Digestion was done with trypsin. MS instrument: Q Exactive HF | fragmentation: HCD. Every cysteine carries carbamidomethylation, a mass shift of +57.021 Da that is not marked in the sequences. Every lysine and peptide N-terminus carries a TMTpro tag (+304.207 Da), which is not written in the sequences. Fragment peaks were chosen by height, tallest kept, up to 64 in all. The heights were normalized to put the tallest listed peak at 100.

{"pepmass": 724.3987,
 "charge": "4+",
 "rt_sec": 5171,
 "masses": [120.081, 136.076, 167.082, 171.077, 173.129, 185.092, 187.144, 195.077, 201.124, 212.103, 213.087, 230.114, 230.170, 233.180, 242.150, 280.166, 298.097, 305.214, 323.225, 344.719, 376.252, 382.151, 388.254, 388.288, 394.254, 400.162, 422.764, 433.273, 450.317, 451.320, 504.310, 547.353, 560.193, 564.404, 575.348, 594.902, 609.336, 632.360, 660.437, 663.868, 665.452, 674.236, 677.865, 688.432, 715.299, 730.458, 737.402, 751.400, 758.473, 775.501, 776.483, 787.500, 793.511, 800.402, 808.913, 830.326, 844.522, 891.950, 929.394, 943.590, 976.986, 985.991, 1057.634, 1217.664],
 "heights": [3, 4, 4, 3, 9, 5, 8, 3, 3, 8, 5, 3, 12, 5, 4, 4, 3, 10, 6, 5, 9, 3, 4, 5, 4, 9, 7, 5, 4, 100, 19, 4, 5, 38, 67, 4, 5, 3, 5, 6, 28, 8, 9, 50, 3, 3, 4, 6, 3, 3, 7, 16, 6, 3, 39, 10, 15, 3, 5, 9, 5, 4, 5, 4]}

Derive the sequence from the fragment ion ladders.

Neutral mass 2893.566 Da (precursor m/z 724.3987, 4+).

Stepping through the y ions from the C-terminus, beginning from water plus a proton (19.018):
y1 451.320: +432.302 = K(+304.21)
y2 564.404: +113.084 = L/I
y3 665.452: +101.048 = T
y4 793.511: +128.059 = Q
Delta (MH+ - last y): 2101.06 = a gap, not read here

b series, read from the N-terminus, beginning at a proton (1.007):
b1 376.252: +375.245 = A with the terminal +304.21
b2 433.273: +57.021 = G
b3 504.310: +71.037 = A
b4 575.348: +71.038 = A
b5 688.432: +113.084 = L/I
b6 787.500: +99.068 = V
b7 844.522: +57.022 = G
b8 943.590: +99.068 = V
b9 1057.634: +114.044 = N
b10 1217.664: +160.030 = C(+57.02)

Between the cleavages of b 1217.664 and y 793.511, by the precursor mass: 884.41 = a gap, not read here

That gives AGAALVGVNC[gap 884.41]QTLK; these steps do not settle the rest. L is written for L/I.

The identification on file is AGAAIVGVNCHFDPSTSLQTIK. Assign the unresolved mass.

884.41 = HFDPSTSL (calculated 884.403)
Whole peptide: calculated 2893.562 Da, measured 2893.566.

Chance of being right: 99%
Fragment assignments: 120.081 imm. F | 167.082 internal-PS-18 | 173.129 internal-SL-28 | 185.092 internal-PS | 201.124 internal-SL | 212.103 internal-QT-18 | 213.087 internal-DP | 230.114 internal-QT | 242.150 internal-LQ | 298.097 internal-CH | 305.214 tag ion | 376.252 b1 | 388.254 y4-18(2+) | 400.162 internal-HFD | 433.273 b2 | 451.320 y1 | 504.310 b3 | 547.353 a4 | 560.193 internal-CHFD | 564.404 y2 | 575.348 b4 | 660.437 a5 | 665.452 y3 | 677.865 b11(2+) | 688.432 b5 | 751.400 b12(2+) | 775.501 y4-18 | 776.483 y4-17 | 787.500 b6 | 793.511 y4 | 800.402 b13-17(2+) | 808.913 b13(2+) | 844.522 b7 | 891.950 b15-18(2+) | 943.590 b8 | 985.991 b17-18(2+) | 1057.634 b9 | 1217.664 b10